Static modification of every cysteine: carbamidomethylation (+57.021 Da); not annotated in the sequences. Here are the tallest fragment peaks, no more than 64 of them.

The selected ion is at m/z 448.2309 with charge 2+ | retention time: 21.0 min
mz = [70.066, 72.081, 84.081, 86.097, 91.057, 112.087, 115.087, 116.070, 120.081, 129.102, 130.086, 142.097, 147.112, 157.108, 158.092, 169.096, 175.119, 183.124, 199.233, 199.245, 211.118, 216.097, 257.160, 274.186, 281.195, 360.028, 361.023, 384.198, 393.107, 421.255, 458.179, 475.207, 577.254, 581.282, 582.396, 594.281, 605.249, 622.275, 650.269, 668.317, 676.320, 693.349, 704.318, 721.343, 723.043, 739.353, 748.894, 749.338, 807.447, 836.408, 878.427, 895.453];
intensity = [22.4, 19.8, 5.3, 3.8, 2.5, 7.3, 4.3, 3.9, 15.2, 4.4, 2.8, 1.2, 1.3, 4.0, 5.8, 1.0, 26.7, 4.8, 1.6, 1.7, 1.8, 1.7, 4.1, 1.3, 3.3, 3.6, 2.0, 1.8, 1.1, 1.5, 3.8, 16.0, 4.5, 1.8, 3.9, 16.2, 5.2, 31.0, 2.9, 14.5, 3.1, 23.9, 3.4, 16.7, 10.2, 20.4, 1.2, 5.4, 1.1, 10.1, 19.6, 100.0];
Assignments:
mz,ion
175.12,y1 +R
274.19,y2 +V
421.26,y3 +F
581.28,y4 +C
668.32,y5 +S
739.35,y6 +A
475.21,b4
622.28,b5 +F
721.34,b6 +V
157.11,y1-H2O
158.09,y1-NH3
257.16,y2-NH3
211.12,b2-NH3
458.18,b4-NH3
605.25,b5-NH3
704.32,b6-NH3
594.28,a5
693.35,a6
895.45,precursor
72.08,imm(V)
112.09,imm(R-NH3)
120.08,imm(F)
ID: RASCFVR
Estimated probability: 0.99
Alternatives: none
Error: -2.4 ppm
Intensity explained: 71%
Bonds covered: 6 of 6
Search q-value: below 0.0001
Species: Schistosoma mansoni
Observed mass: 894.447 Da

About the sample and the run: Species: Schistosoma mansoni. Reanalysis of shotgun proteomics data from dissected esophageal fragments of adult Schistosoma mansoni worms, aimed at characterising esophageal gland proteins (such as MEG proteins) as potential vaccine antigens. The original design compared esophageal fragments with the posterior male body as a reference proteome. The sample: material: esophageal fragment of adult worm; time: adult, 45 days after mouse infection. Proteins were proteolysed with trypsin. The instrument in this experiment was Q Exactive HF.